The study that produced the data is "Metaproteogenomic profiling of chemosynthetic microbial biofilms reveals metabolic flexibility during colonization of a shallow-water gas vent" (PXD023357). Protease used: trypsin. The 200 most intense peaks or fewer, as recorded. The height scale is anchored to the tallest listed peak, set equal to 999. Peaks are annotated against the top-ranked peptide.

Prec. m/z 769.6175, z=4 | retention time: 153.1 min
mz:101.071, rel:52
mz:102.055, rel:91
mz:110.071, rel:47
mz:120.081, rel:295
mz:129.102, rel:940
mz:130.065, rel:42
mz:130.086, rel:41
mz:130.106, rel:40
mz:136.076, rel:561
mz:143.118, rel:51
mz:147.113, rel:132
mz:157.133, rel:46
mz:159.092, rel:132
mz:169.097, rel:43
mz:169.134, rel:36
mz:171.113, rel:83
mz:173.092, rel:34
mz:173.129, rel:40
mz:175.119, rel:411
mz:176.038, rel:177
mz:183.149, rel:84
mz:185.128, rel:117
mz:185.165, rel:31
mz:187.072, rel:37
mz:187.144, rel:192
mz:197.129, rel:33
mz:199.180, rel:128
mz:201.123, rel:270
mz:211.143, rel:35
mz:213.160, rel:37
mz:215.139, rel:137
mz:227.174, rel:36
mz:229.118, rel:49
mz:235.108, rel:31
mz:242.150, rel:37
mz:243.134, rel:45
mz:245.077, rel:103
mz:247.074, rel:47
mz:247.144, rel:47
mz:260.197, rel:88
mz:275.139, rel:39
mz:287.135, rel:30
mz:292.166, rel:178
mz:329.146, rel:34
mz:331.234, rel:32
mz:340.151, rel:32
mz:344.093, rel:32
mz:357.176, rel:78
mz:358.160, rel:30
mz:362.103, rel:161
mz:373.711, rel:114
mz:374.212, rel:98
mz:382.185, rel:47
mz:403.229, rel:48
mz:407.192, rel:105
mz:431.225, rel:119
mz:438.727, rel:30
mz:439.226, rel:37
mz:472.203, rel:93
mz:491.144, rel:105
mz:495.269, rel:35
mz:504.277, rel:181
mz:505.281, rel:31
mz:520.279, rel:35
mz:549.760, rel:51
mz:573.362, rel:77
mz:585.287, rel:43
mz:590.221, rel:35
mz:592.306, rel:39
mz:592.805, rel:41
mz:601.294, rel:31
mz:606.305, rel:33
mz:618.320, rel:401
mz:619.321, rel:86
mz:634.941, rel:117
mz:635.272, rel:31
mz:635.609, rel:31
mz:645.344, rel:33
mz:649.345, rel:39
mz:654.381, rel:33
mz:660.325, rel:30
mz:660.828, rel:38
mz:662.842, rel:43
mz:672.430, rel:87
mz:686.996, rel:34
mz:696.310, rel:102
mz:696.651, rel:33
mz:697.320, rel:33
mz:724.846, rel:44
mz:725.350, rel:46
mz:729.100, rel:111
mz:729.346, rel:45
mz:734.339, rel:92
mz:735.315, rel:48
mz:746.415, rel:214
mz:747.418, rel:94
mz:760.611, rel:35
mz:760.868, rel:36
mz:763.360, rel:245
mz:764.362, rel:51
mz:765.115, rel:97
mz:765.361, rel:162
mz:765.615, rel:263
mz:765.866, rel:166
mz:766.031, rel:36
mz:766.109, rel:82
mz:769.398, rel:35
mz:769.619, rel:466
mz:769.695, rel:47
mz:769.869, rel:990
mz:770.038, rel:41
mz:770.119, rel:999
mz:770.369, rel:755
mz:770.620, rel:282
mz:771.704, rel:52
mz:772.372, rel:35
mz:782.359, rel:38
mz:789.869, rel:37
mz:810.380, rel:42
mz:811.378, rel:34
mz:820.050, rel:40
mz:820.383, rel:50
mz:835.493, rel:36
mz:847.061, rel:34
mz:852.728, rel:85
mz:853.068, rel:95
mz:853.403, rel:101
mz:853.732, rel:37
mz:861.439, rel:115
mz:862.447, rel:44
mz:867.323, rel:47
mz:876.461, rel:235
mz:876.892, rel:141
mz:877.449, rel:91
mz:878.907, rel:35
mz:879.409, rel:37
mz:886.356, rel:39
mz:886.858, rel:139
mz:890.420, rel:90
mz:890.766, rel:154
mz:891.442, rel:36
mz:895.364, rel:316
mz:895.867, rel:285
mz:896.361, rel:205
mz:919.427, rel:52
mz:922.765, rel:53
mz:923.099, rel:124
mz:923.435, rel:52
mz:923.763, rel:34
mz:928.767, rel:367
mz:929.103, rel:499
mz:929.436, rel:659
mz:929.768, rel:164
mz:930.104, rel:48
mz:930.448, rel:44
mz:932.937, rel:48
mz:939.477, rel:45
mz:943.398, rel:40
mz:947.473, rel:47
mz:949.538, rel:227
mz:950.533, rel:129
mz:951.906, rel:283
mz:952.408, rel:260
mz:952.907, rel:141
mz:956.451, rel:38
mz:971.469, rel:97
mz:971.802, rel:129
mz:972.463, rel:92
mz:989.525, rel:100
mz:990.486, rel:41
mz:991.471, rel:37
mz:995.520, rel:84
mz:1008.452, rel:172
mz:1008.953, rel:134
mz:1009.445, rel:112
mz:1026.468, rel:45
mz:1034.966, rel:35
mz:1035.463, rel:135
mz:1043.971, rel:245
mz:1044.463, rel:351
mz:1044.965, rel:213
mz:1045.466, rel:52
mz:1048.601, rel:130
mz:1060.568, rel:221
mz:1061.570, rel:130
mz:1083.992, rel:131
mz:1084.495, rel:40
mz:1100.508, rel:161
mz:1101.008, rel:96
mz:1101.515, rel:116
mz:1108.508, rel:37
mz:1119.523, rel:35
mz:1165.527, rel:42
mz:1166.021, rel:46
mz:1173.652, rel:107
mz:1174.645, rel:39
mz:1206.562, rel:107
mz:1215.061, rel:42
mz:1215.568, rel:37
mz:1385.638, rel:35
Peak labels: 101.071 immonium Q | 102.055 immonium E | 136.076 immonium Y | 143.118 internal LG-CO | 157.133 internal IA-CO | 171.113 internal LG | 173.129 internal LS-CO | 175.119 y1+ | 185.128 internal IA | 199.180 internal II-CO | 201.123 internal LS | 215.139 internal EL-CO | 227.174 internal II | 229.118 internal DL | 242.150 internal LQ | 243.134 internal EL | 245.077 internal ED | 275.139 b2-NH3+ | 287.135 y2-NH3+ | 292.166 b2+ | 357.176 internal DLQ | 373.711 y6++ | 374.212 y6++ iso1 | 382.185 b6++ | 403.229 y3+ | 407.192 b3+ | 431.225 y7++ | 438.727 b7++ | 472.203 internal DLQD | 495.269 b8++ | 504.277 y4+ | 505.281 y4+ iso1 | 520.279 b4+ | 601.294 y5-NH3+ | 618.320 y5+ | 619.321 y5+ iso1 | 634.941 y16+++ | 635.272 y16+++ iso1 | 635.609 y16+++ iso2 | 660.325 y11++ | 660.828 y11++ iso1 | 696.310 y18+++ | 696.651 y18+++ iso1 | 724.846 y12++ | 725.350 y12++ iso1 | 746.415 y6+ | 747.418 y6+ iso1 | 763.360 b6+ | 764.362 b6+ iso1 | 765.115 prec-H2O++++ | 765.361 prec-NH3++++ | 765.615 prec-NH3++++ iso1 | 765.866 prec-NH3++++ iso2 | 769.619 prec++++ | 769.869 prec++++ iso1 | 770.119 prec++++ iso2 | 770.369 prec++++ iso3 | 771.704 y20+++ | 820.050 b21+++ | 820.383 b21+++ iso1 | 852.728 y22+++ | 853.068 y22+++ iso1 | 853.403 y22+++ iso2 | 853.732 y22+++ iso3 | 861.439 y7+ | 862.447 y7+ iso1 | 878.907 b15++ | 879.409 b15++ iso1 | 886.356 y15-H2O++ | 886.858 y15-NH3++ | 890.420 y23+++ | 895.364 y15++ | 895.867 y15++ iso1 | 896.361 y15++ iso2 | 928.767 y24+++ | 929.103 y24+++ iso1 | 929.436 y24+++ iso2 | 929.768 y24+++ iso3 | 943.398 y16-NH3++ | 951.906 y16++ | 952.408 y16++ iso1 | 952.907 y16++ iso2 | 971.469 y25+++ | 971.802 y25+++ iso1 | 989.525 b8+ | 990.486 y8+ | 1008.452 y17++ | 1008.953 y17++ iso1 | 1034.966 b18-NH3++ | 1035.463 y18-NH3++ | 1043.971 y18++ | 1060.568 b9+ | 1061.570 b9+ iso1 | 1100.508 y19++ | 1101.008 y19++ iso1 | 1101.515 y19++ iso2 | 1119.523 y9+ | 1165.527 b20++ | 1166.021 b20++ iso1 | 1173.652 b10+ | 1206.562 y10+
Top candidate: YKDLQDIIAILGMDELSEEDKNTVER with a calcium ion in place of two protons (+37.947 Da); the site is not settled
Reliability: strong, 90%
Precursor neutral mass: 3074.441 Da